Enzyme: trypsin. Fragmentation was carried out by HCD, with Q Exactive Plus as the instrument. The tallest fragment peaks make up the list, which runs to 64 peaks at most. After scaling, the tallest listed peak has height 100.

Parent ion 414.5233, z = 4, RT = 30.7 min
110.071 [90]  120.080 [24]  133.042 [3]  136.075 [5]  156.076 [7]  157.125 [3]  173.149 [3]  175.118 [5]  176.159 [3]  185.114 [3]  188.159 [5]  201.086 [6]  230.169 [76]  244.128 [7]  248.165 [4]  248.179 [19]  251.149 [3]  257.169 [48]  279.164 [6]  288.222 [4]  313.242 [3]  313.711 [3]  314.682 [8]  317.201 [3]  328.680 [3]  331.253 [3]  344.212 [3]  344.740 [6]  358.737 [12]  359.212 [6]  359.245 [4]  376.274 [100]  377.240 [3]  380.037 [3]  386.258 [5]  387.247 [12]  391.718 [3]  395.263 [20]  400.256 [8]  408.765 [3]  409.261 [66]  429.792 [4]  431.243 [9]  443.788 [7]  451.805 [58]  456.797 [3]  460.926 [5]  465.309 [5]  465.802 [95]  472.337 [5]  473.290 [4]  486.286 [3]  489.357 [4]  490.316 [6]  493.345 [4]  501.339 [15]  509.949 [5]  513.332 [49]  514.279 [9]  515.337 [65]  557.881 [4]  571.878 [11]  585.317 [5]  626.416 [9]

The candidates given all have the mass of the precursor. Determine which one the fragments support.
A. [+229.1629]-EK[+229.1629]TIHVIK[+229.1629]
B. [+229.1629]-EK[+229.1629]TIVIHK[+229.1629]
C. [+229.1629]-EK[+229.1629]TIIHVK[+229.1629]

Answer B: [+229.1629]-EK[+229.1629]TIVIHK[+229.1629]. Matched b and y fragment ions: 6 for A, 11 for B and 5 for C.

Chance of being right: 0.99
Marked peaks: imm H at 110.07, cleaved tag at 230.17, int IH at 251.15, y2++ at 257.17, y3++ at 313.71, b2++ at 358.74, b1 at 359.21, y1-NH3 at 359.25, y1 at 376.27, b3-H2O++ at 400.26, b3++ at 409.26, b4-H2O++ at 456.80, b4++ at 465.80, y2 at 513.33, b5++ at 515.34, b6++ at 571.88, y3 at 626.42